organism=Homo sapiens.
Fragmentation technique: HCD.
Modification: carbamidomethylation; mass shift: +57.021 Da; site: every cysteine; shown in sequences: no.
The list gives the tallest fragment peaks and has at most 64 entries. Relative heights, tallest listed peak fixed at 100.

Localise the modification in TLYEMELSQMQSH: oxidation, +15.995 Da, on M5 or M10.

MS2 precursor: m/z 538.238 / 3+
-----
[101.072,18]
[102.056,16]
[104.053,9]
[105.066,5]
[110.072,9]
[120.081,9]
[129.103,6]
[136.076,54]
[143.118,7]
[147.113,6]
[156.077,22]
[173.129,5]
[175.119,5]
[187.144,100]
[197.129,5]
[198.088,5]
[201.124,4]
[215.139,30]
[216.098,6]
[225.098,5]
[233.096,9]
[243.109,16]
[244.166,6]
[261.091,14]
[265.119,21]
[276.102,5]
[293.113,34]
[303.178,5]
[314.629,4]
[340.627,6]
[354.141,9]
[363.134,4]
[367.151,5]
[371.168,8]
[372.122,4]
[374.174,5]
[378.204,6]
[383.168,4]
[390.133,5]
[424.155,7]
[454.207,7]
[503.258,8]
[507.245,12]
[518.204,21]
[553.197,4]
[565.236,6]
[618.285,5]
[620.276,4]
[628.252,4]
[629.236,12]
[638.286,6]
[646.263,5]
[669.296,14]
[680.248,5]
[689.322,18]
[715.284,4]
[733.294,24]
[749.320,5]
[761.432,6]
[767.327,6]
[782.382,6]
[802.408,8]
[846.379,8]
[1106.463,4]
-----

For y4 at 518.204, y6 at 733.294 and y7 at 846.379, M10 gives a match and placement on M5 gives none. It is on M10, making the peptide TLYEMELSQM(ox)QSH.

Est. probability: 0.99
Annotation: 187.144 -> a2; 136.076 -> immonium Y; 293.113 -> int(YE); 215.139 -> b2; 733.294 -> y6; 156.077 -> y1; 265.119 -> int(YE-CO); 518.204 -> y4; 101.072 -> immonium Q; 243.109 -> y2; 102.056 -> immonium E; 669.296 -> y6-CH4SO; 261.091 -> int(EM); 629.236 -> y5-NH3; 507.245 -> b4; 233.096 -> int(EM-CO); 110.072 -> immonium H; 104.053 -> immonium M; 354.141 -> y3-NH3; 371.168 -> y3; 846.379 -> y7; 424.155 -> int(YEM); 454.207 -> y4-CH4SO; 216.098 -> int(SQ); 638.286 -> b5; 378.204 -> b3; 782.382 -> y7-CH4SO; 767.327 -> b6; 646.263 -> y5; 197.129 -> b2-H2O; 374.174 -> int(MEL); 749.320 -> b6-H2O; 225.098 -> y2-H2O; 367.151 -> y6^2+; 390.133 -> int(EME); 173.129 -> int(LS-CO); 198.088 -> int(SQ-H2O); 276.102 -> int(QM(ox)); 553.197 -> int(YEME); 628.252 -> y5-H2O; 363.134 -> int(SQM(ox)); 314.629 -> y5-H2O^2+; 372.122 -> int(EME-H2O); 201.124 -> int(LS); 715.284 -> y6-H2O; 1106.463 -> y9; 620.276 -> b5-H2O